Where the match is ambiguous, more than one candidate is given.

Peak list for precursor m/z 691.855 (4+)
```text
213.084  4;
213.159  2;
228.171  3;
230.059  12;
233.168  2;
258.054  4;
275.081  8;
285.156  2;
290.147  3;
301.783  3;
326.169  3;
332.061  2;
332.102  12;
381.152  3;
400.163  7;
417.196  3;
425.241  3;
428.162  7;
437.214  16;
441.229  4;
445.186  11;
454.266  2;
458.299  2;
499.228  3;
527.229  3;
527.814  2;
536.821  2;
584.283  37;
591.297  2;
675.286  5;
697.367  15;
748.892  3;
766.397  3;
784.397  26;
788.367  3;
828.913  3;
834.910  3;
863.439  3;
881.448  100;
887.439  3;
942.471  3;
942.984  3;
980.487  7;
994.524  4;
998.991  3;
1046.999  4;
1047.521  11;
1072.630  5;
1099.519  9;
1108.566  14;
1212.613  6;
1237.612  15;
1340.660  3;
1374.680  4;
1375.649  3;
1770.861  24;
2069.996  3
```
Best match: C(+57.02)NGLVKPDIVFFHENLPSLFFDR
Est. probability: 99%
PTMs: carbamidomethylation on C1
Elemental formula: C129H190N32O34S
Calculated monoisotopic mass: 2763.3843 Da
Protein: NAD-dependent protein deacetylase (SMACR_01219, A0A8S8ZNY2)
Protein positions: 180-202
Precursor neutral mass: 2763.391 Da
Residues whose order the peaks leave open: C1-N2, V5-V10, D22-R23
What each peak is:
881.448,y7
584.283,y4
784.397,y6
1770.861,b15
437.214,y3
1237.612,y10
697.367,y5
1108.566,y9
332.102,b3
445.186,b4
275.081,b2
980.487,b9-NH3
428.162,b4-NH3
1374.680,y11
441.229,y7 2+
258.054,b2-NH3
994.524,y8
425.241,int. PDIV
834.910,y13 2+
527.229,b5-NH3
228.171,int. VK
863.439,y7-H2O
381.152,int. HEN
828.913,b14 2+
942.471,b16 2+
290.147,y2
326.169,int. PDI
454.266,int. KPDI
285.156,int. NGL
213.159,int. LV

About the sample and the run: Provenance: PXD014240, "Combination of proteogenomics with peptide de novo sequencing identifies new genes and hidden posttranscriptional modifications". Taxonomy: Sordaria macrospora. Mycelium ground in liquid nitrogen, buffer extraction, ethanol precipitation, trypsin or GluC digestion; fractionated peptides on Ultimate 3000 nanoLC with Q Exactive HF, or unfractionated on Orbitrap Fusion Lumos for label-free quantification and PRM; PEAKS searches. Conditions of this sample: strain: R19027 (wild type); genotype: wild type; genome: PRJNA391581; material: mycelium; time: 7 days; medium: BMM liquid medium; method: trypsin digestion, pH 8. Peptides were generated by digestion with trypsin.